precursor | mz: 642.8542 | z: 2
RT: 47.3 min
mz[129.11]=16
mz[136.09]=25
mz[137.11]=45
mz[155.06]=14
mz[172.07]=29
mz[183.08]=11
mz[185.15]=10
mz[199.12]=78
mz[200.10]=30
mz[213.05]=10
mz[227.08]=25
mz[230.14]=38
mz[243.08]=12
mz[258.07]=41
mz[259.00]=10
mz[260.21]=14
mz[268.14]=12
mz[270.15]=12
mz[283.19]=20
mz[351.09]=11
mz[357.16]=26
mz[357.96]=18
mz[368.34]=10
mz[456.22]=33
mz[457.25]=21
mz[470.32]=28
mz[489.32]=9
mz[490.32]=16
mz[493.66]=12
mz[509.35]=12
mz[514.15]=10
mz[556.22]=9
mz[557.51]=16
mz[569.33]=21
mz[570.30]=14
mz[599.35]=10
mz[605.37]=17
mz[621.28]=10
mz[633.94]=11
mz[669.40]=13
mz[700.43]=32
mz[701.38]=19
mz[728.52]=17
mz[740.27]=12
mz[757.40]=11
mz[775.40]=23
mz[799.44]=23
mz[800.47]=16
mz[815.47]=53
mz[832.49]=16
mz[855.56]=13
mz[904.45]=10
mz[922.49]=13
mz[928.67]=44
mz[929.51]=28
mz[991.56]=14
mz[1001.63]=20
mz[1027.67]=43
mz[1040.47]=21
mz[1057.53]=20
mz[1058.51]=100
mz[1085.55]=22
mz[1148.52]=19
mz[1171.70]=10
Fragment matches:
260.21 y2+
599.35 y5+
728.52 y6+
815.47 y7+
928.67 y8+
1027.67 y9+
129.11 b1+
258.07 b2+
357.16 b3+
557.51 b5+
230.14 a2+
470.32 b4+ or y4+
633.94 precursor-H2O++
929.51 y8+ 13C
First choice: [Carbamidomethyl]-AEVLSEEPILK
Certainty: 0.80
Close rivals: AE[Carbamidomethyl]VLSEEPILK (prob. 0.05)
Protein match: eIF5-mimic protein 2 (BZW1, Q7L1Q6)
Residues: 369-379
Protein's organism: Homo sapiens

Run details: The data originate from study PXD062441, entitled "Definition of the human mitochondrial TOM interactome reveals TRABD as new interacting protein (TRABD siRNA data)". Material from Homo sapiens was analysed. Proteins were digested with trypsin. Setup: Orbitrap Ascend, HCD. MS2 resolution: low (0.5 m/z tolerance).